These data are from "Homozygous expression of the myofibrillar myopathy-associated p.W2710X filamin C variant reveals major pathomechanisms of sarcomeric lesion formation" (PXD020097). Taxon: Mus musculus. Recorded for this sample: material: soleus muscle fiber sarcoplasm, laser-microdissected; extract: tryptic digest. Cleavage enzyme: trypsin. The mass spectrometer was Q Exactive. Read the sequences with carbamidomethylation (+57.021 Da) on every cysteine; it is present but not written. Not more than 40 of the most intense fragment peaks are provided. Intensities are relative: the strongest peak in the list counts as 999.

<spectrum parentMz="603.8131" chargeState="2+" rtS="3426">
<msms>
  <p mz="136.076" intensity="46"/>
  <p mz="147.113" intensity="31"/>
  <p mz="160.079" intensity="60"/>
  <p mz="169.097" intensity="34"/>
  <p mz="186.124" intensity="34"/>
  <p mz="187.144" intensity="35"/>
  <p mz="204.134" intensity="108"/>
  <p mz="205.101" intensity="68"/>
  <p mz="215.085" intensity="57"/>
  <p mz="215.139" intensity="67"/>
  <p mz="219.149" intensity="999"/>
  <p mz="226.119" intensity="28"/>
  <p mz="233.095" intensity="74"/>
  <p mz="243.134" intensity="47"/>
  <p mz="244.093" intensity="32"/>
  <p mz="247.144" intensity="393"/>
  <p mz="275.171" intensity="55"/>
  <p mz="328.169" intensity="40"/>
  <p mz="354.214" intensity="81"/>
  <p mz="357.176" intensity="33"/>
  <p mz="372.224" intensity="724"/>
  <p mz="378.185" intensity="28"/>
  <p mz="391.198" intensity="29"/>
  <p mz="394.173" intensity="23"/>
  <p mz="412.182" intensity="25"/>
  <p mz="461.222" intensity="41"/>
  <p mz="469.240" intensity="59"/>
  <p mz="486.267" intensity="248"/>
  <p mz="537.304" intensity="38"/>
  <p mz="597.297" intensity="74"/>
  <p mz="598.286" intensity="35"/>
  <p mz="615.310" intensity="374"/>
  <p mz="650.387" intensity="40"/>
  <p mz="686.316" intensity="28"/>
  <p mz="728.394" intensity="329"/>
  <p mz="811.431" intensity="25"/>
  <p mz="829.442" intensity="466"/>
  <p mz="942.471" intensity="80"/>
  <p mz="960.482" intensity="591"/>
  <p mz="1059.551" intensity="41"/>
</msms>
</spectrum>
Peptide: FVMTIENPAGK
Confidence: 0.99
Chemical formula: C54H87N13O16S | Cleavages seen: 10 of 10 | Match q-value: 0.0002 | From protein: Titin (Ttn, A2ASS6) | Protein positions: 22634-22644 | Organism: Mus musculus | Order not shown by the fragments: none
Peak assignments: y1 = 147.113, internal PA = 169.097, y2-H2O = 186.124, internal TI-CO = 187.144, y2 = 204.134, internal MT-CO = 205.101, internal MT-H2O = 215.085, internal TI = 215.139, a2 = 219.149, internal PAG = 226.119, internal MT = 233.095, internal IE = 243.134, internal EN = 244.093, b2 = 247.144, y3 = 275.171, y4-H2O = 354.214, internal IEN = 357.176, y4 = 372.224, b3 = 378.185, internal ENPA = 412.182, b4-H2O = 461.222, y5-NH3 = 469.240, y5 = 486.267, y6-H2O = 597.297, y6-NH3 = 598.286, y6 = 615.310, y7 = 728.394, y8-H2O = 811.431, y8 = 829.442, y9-H2O = 942.471, y9 = 960.482, y10 = 1059.551